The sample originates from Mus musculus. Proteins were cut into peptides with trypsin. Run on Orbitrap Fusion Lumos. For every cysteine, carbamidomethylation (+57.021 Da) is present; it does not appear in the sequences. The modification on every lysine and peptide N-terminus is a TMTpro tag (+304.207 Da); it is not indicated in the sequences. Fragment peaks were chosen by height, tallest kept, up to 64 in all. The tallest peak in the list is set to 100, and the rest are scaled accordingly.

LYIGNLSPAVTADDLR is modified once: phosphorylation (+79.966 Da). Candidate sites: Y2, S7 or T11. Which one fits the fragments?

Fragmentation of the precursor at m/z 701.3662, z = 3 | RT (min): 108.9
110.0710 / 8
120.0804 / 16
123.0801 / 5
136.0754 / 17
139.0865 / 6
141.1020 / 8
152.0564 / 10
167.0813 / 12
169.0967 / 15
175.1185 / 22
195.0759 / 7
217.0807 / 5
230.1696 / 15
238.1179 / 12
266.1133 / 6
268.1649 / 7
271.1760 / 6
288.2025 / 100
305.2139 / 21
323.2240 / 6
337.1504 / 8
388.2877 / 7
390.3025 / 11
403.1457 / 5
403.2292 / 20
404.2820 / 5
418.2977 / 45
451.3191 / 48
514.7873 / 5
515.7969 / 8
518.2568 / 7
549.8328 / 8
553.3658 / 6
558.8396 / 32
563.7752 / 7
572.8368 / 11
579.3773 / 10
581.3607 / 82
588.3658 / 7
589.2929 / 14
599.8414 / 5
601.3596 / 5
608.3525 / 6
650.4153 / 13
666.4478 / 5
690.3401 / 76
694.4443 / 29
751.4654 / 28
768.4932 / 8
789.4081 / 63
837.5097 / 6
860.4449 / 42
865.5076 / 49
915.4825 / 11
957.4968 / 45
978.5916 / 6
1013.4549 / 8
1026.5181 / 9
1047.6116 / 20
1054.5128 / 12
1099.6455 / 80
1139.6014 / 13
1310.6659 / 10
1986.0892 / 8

The site turns out to be S7: LYIGNLS[Phospho]PAVTADDLR. The modification must be on S7, not on T11, to fit y6 at 690.3401, y7 at 789.4081 and y9 at 957.4968. It is S7, and not Y2, that fits b2 at 581.3607, b3 at 694.4443 and b5 at 865.5076.

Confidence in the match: confident, 99%
Fragment matches: 136.0754 imm. Y, 141.1020 PA-CO internal, 169.0967 PA internal, 175.1185 y1, 268.1649 PAV internal, 271.1760 y2-NH3, 288.2025 y2, 305.2139 intact tag, 390.3025 a1, 403.1457 TADD internal, 403.2292 y3, 418.2977 b1, 518.2568 y4, 553.3658 a2, 581.3607 b2, 589.2929 y5, 666.4478 a3, 690.3401 y6, 694.4443 b3, 751.4654 b4, 789.4081 y7, 837.5097 a5, 860.4449 y8, 865.5076 b5, 957.4968 y9, 978.5916 b6, 1026.5181 y10-H3PO4, 1047.6116 b7-H3PO4, 1139.6014 y11-H3PO4, 1310.6659 y13-H3PO4